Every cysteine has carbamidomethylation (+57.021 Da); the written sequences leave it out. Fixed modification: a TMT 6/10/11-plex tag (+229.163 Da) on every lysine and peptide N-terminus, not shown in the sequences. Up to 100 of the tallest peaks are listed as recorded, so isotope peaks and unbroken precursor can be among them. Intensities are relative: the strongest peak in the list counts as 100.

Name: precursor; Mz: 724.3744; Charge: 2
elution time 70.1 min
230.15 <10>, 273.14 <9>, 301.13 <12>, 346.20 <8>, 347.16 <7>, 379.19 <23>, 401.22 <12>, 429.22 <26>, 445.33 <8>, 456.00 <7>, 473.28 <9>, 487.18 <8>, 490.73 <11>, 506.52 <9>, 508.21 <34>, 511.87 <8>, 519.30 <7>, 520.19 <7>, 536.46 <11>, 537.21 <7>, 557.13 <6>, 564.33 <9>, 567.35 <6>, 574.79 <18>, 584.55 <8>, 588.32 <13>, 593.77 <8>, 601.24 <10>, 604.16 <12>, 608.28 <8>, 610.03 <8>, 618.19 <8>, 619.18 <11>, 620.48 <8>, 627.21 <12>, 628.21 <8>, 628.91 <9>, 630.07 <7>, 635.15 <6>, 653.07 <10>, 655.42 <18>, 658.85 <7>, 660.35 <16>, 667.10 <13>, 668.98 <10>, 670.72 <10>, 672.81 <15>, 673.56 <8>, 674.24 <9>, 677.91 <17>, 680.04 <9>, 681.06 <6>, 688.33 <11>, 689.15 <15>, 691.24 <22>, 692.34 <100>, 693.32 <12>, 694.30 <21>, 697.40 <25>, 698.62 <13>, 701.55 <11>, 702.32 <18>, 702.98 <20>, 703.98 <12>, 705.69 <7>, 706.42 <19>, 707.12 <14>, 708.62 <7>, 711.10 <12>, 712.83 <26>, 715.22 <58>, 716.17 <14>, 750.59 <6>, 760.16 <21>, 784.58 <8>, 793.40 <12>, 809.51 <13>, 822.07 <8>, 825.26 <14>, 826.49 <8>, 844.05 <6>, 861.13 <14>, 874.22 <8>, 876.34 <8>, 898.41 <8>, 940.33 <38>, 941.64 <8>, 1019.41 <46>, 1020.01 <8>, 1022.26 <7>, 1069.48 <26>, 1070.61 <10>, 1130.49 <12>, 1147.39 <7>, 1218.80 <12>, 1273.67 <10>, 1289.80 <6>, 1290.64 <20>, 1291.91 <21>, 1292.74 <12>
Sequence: AQPEAVDEFGR (0.99)
PTMs: only the fixed ones
Calculated monoisotopic mass: 1446.7306 Da
Precursor error: +2.5 ppm
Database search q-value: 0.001
From protein: Transcriptional repressor Tup1 N-terminal domain-containing protein (PAPYR_1915, A0ABQ8URM1)
Location: 251-261
Order taken from the database: P3-E4, A5-D7, F9-G10
Peak assignments:
- precursor-H2O++, 715.22
- y9, 1019.41
- b7, 940.33
- y4, 508.21
- b2, 429.22
- b8, 1069.48
- y3, 379.19
- b4, 655.42
- y7, 793.40
- a2, 401.22
- y10-NH3, 1130.49
- b1, 301.13
- b10, 1273.67
- b8 isotope, 1070.61
- a1, 273.14
- y10, 1147.39

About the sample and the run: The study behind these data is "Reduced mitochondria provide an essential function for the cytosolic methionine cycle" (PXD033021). This sample is of Paratrimastix pyriformis origin. The sample: material: cells; tmt channels: differential centrifugation subcellular fractions (LOPIT). Proteins were subjected to digestion with trypsin. Measured on Orbitrap Fusion (CID). Expect fragment mass errors of up to 0.5 m/z.